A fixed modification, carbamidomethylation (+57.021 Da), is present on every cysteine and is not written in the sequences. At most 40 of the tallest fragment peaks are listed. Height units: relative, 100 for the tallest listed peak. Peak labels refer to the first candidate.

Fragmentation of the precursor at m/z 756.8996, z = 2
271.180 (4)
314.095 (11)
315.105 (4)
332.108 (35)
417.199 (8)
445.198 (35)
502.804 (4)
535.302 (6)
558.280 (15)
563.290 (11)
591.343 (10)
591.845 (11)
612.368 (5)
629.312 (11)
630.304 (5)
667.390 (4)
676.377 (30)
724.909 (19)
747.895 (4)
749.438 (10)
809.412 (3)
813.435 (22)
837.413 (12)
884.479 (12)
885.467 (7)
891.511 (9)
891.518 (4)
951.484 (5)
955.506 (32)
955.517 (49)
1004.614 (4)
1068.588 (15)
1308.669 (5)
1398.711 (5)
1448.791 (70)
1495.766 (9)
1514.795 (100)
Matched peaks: y2-NH3 (271.180), b3-H2O (314.095), b3 (332.108), a4 (417.199), b4 (445.198), b5 (558.280), y4 (563.290), y10++ (591.343), y10++ isotope (591.845), b6 (629.312), y5 (676.377), prec-H2O++ (747.895), y6-CH4SO (749.438), a8 (809.412), y6 (813.435), b8 (837.413), y7 (884.479), y8-CH4SO (891.511), y8 (955.517), y9 (1068.588)
Proposed peptide: DSELIAAHLQM[Oxidation]LR
Match probability: 0.99
Formula: C64H109N19O21S | Calculated mass: 1511.7766 Da | Precursor error: +5.3 ppm | Matched intensity: 52% | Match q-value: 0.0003 | Neutral mass: 1511.785 Da

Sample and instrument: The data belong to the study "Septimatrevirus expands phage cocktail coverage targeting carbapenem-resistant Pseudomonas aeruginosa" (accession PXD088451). Cleaved with trypsin. Measured on timsTOF HT.